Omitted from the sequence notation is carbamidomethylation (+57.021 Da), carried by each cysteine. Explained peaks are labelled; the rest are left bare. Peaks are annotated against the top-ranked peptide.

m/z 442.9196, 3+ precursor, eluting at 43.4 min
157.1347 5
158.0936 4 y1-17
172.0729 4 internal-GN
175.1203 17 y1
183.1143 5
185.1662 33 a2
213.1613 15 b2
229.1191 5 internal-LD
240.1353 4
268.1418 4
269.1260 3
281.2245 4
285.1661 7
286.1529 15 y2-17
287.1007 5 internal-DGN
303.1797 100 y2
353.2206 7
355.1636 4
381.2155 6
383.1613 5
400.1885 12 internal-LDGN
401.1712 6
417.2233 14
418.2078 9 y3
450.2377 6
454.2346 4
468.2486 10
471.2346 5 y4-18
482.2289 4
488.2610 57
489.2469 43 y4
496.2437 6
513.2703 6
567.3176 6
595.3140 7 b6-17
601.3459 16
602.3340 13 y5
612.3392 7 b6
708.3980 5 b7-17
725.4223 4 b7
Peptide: LVLDGNLLAN(deam)QR
P(correct): 98%
Modifications: deamidation on N10 | Calculated mass: 1325.7303 Da | Share of listed intensity explained: 62% | Cleavages seen: 7 of 11 | From protein: Leucine-rich repeat transmembrane protein FLRT1 (FLRT1, Q9NZU1) | Protein positions: 227-238 | Precursor neutral mass: 1325.737 Da | Residues whose order the peaks leave open: L1-V2, L3-N6

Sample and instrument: The sample under study is from Homo sapiens. The digesting enzyme was trypsin. For these spectra the fragmentation method was HCD.